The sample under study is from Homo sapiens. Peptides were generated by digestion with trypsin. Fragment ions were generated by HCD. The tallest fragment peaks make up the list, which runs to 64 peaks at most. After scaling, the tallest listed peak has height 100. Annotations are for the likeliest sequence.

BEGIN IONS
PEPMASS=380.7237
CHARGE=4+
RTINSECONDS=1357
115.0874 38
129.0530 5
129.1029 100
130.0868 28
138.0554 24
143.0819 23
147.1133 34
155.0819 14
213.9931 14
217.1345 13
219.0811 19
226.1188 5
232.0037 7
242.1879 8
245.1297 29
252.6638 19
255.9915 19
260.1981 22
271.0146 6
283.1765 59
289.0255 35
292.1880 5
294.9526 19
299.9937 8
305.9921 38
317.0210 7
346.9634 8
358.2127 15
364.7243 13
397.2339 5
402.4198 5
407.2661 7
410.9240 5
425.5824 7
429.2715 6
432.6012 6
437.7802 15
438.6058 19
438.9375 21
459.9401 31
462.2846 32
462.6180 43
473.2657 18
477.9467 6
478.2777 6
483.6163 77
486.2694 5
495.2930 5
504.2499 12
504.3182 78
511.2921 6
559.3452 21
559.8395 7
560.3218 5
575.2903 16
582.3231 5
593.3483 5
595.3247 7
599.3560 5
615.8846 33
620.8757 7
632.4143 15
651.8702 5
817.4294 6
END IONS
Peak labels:
  147.11 y1 +K
  260.20 y2 +I
  407.27 y3 +F
  504.32 y4 +P
  252.66 y4++
  632.41 y5 +K
  437.78 y7++ +NK
  292.19 y7+++
  495.29 y8++ +D
  559.35 y9++ +K
  615.88 y10++ +L
  410.92 y10+++
  459.94 y11+++ +M[Oxidation]
  483.62 y12+++ +A
  143.08 b2 +AA
  129.10 y1-H2O
  130.09 y1-NH3
  242.19 y2-H2O
  429.27 y7-NH3++
  226.12 b3-CH4SO
  582.32 b6-CH4SO
  115.09 a2
  364.72 precursor-CH4SO++++
  358.21 PFI internal
  486.27 KDNK internal
  504.25 M[Oxidation]LKD internal
Interpretation: AAM[Oxidation]LKDNKKPFIK, 0.99
Formula: C69H118N18O18S
Share of listed intensity explained: 53%
Bonds covered: 11 of 12
From protein: Short-chain specific acyl-CoA dehydrogenase, mitochondrial (ACADS, P16219)
Residues: 331-343
Organism: Homo sapiens